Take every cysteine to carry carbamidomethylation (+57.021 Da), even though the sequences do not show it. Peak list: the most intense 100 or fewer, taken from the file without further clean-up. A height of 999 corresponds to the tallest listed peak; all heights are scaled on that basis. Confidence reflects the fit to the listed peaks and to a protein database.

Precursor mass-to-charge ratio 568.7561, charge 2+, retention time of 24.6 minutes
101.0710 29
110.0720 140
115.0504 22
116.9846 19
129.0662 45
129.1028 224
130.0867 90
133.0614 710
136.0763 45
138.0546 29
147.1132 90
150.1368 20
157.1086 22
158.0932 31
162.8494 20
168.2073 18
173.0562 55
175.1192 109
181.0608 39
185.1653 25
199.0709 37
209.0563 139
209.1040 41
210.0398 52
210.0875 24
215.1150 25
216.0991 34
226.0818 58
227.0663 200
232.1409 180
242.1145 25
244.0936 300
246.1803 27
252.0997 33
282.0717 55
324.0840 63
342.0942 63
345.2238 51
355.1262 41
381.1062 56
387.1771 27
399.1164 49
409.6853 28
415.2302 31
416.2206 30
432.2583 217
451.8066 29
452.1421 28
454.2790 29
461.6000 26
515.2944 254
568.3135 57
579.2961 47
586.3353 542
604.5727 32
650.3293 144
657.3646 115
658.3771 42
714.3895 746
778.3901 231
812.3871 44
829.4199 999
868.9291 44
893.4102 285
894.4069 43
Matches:
* DQDGAAM[Oxidation]SLGR (prob. 0.98)
Modifications: oxidation on M7 | Monoisotopic mass: 1135.4928 Da | Share of listed intensity explained: 65% | Bond coverage: 8 of 10 | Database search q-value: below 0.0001
Assigned peaks: 101.0710 -> Q immonium | 157.1086 -> y(1)-H2O | 158.0932 -> y(1)-NH3 | 175.1192 -> y(1) | 215.1150 -> y(2)-NH3 | 216.0991 -> a(2) | 226.0818 -> b(2)-H2O | 227.0663 -> b(2)-NH3 | 232.1409 -> y(2) | 244.0936 -> b(2) | 342.0942 -> b(3)-NH3 | 345.2238 -> y(3) | 399.1164 -> b(4)-NH3 | 415.2302 -> y(4)-NH3 | 432.2583 -> y(4) | 515.2944 -> y(5)-CH4SO | 579.2961 -> y(5) | 586.3353 -> y(6)-CH4SO | 650.3293 -> y(6) | 657.3646 -> y(7)-CH4SO | 714.3895 -> y(8)-CH4SO | 778.3901 -> y(8) | 829.4199 -> y(9)-CH4SO | 893.4102 -> y(9) | 894.4069 -> y(9) iso1

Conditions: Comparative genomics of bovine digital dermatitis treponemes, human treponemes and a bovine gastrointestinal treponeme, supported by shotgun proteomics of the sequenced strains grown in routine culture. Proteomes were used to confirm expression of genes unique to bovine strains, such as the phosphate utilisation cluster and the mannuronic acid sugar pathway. Recorded for this sample: material: cell pellet. Protease: trypsin. Instrument used: Q Exactive.